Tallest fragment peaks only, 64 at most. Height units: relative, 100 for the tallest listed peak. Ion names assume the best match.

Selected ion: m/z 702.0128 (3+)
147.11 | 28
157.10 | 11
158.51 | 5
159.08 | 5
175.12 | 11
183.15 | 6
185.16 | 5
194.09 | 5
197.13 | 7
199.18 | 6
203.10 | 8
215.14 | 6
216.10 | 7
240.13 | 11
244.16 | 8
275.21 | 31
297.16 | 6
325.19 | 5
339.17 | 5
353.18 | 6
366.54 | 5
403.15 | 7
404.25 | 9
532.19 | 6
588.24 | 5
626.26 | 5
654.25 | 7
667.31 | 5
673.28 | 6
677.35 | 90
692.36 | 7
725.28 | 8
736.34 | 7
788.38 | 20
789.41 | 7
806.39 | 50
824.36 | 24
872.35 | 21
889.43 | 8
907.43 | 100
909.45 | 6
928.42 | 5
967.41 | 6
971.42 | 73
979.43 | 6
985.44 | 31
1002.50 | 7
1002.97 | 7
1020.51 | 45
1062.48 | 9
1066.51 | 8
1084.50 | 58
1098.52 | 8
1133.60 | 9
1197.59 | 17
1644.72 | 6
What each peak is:
y1	147.11
b2	157.10
internal GT	159.08
internal LT-H2O	197.13
internal LT	215.14
internal GGT	216.10
y2	275.21
b4-H2O	297.16
internal EGSE	403.15
y3	404.25
y6	677.35
y7-H2O	788.38
y7	806.39
b9	824.36
y8-H2O	889.43
y8	907.43
b10	971.42
y9-H2O	1002.50
y19++	1002.97
y9	1020.51
b11	1084.50
y10	1133.60
b12	1197.59
Proposed peptide: VGGTDGHEAFLLTEGSEEKK [very strong]
Calculated monoisotopic mass: 2103.0120 Da
Error: +2.2 ppm
Explained intensity: 71%
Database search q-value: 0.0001
Protein match: Mitofusin-2 (Mfn2, Q80U63)
Precursor neutral mass: 2103.017 Da
Order not fixed by the main ion series: G3-A9, G15-E17

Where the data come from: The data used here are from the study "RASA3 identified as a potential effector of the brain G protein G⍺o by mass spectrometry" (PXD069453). The analysed material came from Mus musculus. Recorded for this sample: material: whole brain lysate immunoprecipitate; treatment: anti-Gαo IP, GDP; dose: 100 µM nucleotide; extract: gel plug in-gel tryptic digest. Digestion enzyme: trypsin. MS/MS on Q Exactive Plus, fragmentation by HCD.